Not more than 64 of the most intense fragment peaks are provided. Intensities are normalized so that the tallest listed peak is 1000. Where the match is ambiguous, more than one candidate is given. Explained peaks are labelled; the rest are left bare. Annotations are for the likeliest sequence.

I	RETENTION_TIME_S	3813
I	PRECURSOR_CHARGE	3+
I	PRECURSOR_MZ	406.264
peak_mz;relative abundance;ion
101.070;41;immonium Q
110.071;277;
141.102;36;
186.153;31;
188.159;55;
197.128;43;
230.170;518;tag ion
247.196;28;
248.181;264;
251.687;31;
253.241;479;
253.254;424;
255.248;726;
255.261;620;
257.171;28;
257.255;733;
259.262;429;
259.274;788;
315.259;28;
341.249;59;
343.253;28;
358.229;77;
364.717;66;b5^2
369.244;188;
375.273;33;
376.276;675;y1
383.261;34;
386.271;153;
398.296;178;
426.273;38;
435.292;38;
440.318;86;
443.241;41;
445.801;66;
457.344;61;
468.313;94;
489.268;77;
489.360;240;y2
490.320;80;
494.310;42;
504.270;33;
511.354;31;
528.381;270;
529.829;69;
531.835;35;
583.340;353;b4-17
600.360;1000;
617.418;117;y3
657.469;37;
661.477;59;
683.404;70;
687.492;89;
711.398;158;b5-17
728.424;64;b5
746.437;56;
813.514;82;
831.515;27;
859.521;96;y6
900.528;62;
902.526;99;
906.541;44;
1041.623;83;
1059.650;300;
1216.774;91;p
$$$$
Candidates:
1. K[TMT6plex]NAGQIK[TMT6plex] (prob. 0.35)
2. [TMT6plex]-KNAGQIK[TMT6plex] (prob. 0.20)
3. none of these (prob. 0.45)

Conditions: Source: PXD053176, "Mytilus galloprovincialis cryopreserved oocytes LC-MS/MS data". Sample origin: Mytilus galloprovincialis. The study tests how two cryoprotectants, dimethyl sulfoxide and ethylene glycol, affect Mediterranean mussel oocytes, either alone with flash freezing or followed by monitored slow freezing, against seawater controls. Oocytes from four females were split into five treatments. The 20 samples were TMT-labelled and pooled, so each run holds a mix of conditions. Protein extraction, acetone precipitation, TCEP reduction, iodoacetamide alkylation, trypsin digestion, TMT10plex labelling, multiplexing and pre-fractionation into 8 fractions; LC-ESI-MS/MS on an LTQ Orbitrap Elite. Experimental condition: material: oocytes; multiplexed conditions: seawater control, DMSO 1.5 M, ethylene glycol 1.5 M, each cryoprotectant with flash freezing or monitored slow freezing; fraction: 7. Digested with trypsin. Instrument for these spectra: LTQ Orbitrap Elite.